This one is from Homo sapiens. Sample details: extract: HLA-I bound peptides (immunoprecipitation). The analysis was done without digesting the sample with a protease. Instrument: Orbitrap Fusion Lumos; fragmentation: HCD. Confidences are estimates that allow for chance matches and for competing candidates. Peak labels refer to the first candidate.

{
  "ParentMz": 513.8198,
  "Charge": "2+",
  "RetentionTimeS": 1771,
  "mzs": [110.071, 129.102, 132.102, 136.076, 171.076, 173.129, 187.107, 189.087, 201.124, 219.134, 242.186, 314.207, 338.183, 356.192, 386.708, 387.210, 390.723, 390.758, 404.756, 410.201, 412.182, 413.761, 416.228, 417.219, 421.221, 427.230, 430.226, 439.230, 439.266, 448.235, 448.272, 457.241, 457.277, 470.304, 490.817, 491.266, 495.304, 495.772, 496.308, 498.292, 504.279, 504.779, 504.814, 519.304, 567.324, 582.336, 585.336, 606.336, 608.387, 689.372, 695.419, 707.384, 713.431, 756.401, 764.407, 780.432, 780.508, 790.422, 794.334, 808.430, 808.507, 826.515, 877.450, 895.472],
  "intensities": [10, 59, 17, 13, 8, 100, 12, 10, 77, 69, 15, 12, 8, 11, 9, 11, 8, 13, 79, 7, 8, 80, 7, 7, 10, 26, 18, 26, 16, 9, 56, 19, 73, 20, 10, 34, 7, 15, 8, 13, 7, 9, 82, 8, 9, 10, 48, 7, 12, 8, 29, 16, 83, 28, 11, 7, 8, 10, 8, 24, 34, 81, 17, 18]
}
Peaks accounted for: y1 at 132.102 | y2 at 219.134 | y3 at 356.192 | y4 at 457.241 | y5 at 585.336 | y6 at 713.431 | y7 at 826.515 | y7 2+ at 413.761 | y8 2+ at 470.304 | b2 at 201.124 | b3 at 314.207 | b7 at 808.507 | b7 2+ at 404.756 | b8 2+ at 448.272 | y3-H2O at 338.183 | y4-H2O at 439.230 | y5-H2O at 567.324 | y6-H2O at 695.419 | b8-H2O 2+ at 439.266 | a2 at 173.129 | a7 at 780.508 | prec-H2O 2+ at 504.814 | internal-LK at 242.186 | internal-KKTH at 495.304 | imm. H at 110.071
Candidates, best first: {"SLLKKTHSL": "high"}
Mods: none
Formula: C46H83N13O13
Mass error: +1.7 ppm
Matched intensity: 63%
Backbone bonds with an ion: 8 of 8
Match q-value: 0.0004
From protein: Apolipoprotein C-IV (APOC4, P55056)
Location: 107-115
Measured neutral mass: 1025.625 Da